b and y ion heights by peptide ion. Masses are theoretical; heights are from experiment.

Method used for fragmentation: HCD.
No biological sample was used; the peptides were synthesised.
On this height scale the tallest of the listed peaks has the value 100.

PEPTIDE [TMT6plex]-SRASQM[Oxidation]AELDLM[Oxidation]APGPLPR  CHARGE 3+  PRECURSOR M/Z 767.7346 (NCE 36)
175.119;11% = y(1)
237.155;5% = b(2)²⁺
241.658;3% = y(4)²⁺
272.172;17% = y(2)
272.674;1% = b(3)²⁺
316.190;3% = b(4)²⁺
317.202;1% = b(1)
318.695;22% = y(6)²⁺
354.214;2% = y(7)²⁺
380.219;9% = b(5)²⁺
385.256;1% = y(3)
453.737;8% = b(6)²⁺
482.309;11% = y(4)
489.255;6% = b(7)²⁺
539.330;17% = y(5)
553.777;28% = b(8)²⁺
610.319;9% = b(9)²⁺
631.372;3% = b(4)
636.383;100% = y(6)
667.832;59% = b(10)²⁺
698.369;1% = y(13)²⁺
707.420;44% = y(7)
724.374;22% = b(11)²⁺
759.431;8% = b(5)
797.892;9% = b(12)²⁺
854.455;10% = y(8)
910.448;2% = b(15)²⁺
967.539;12% = y(9)
977.504;2% = b(7)
1082.566;9% = y(10)
1106.546;5% = b(8)
1195.650;5% = y(11)
1219.630;1% = b(9)
1324.693;2% = y(12)
1334.657;5% = b(10)
1395.730;2% = y(13)

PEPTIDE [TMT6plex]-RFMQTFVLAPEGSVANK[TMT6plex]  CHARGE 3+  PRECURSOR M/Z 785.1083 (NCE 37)
267.173;2% = b(2)²⁺
332.694;4% = b(3)²⁺
376.276;72% = y(1)
386.271;15% = b(1)
396.723;19% = b(4)²⁺
447.247;63% = b(5)²⁺
490.319;61% = y(2)
515.790;3% = y(8)²⁺
520.781;100% = b(6)²⁺
533.340;3% = b(2)
561.356;90% = y(3)
570.315;64% = b(7)²⁺
626.857;24% = b(8)²⁺
660.424;27% = y(4)
662.376;5% = b(9)²⁺
664.380;9% = b(3)
747.456;16% = y(5)
775.424;23% = b(11)²⁺
792.439;9% = b(4)
804.478;40% = y(6)
893.486;27% = b(5)
933.520;18% = y(7)
1030.573;35% = y(8)
1040.555;48% = b(6)
1101.610;7% = y(9)
1139.623;32% = b(7)
1252.707;14% = b(8)
1323.745;6% = b(9)

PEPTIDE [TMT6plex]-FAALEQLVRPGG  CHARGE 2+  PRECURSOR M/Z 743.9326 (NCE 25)
230.114;23% = y(3)
377.239;22% = b(1)
386.215;12% = y(4)
448.276;16% = b(2)
485.283;8% = y(5)
519.313;14% = b(3)
629.379;100% = b(9)²⁺
632.397;14% = b(4)
726.426;27% = y(7)
761.440;18% = b(5)
855.468;8% = y(8)
889.498;10% = b(6)
968.552;8% = y(9)
1002.582;9% = b(7)
1039.589;12% = y(10)
1101.651;11% = b(8)
1110.627;13% = y(11)

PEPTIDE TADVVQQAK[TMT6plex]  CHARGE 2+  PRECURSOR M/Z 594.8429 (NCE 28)
173.092;9% = b(2)
288.119;54% = b(3)
352.219;7% = y(4)²⁺
376.276;44% = y(1)
387.187;63% = b(4)
401.753;10% = y(5)²⁺
447.313;83% = y(2)
486.256;36% = b(5)
575.371;72% = y(3)
614.314;11% = b(6)
703.430;100% = y(4)
802.498;51% = y(5)

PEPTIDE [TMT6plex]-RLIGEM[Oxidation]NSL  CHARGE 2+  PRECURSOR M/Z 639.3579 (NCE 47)
132.102;29% = y(1)
219.134;31% = y(2)
335.234;21% = b(4)²⁺
386.271;79% = b(1)
399.755;100% = b(5)²⁺
473.273;7% = b(6)²⁺
499.355;12% = b(2)
530.295;3% = b(7)²⁺
612.439;7% = b(3)
669.461;17% = b(4)
798.503;51% = b(5)

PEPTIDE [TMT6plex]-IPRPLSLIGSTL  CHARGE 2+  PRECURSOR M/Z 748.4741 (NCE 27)
132.102;1% = y(1)
233.150;15% = y(2)
320.182;3% = y(3)
343.254;66% = b(1)
377.203;2% = y(4)
447.292;3% = b(6)²⁺
490.287;5% = y(5)
503.834;6% = b(7)²⁺
560.376;25% = b(8)²⁺
577.351;2% = y(11)²⁺
588.887;9% = b(9)²⁺
596.408;3% = b(3)
603.371;2% = y(6)
632.403;38% = b(10)²⁺
682.927;100% = b(11)²⁺
806.545;2% = b(5)
900.540;3% = y(9)
1006.661;5% = b(7)
1119.745;9% = b(8)
1153.694;53% = y(11)
1176.767;5% = b(9)
1263.799;6% = b(10)

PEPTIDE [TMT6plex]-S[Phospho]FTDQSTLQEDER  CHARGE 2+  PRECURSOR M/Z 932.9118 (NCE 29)
175.119;34% = y(1)
304.162;100% = y(2)
397.169;20% = b(1)
419.188;13% = y(3)
548.231;6% = y(4)
676.290;8% = y(5)
760.312;19% = b(4)
789.374;6% = y(6)
888.370;5% = b(5)
890.421;9% = y(7)
977.453;12% = y(8)
1105.512;37% = y(9)
1220.539;8% = y(10)
1321.587;8% = y(11)
1446.635;4% = b(10)
1468.655;13% = y(12)
1561.662;6% = b(11)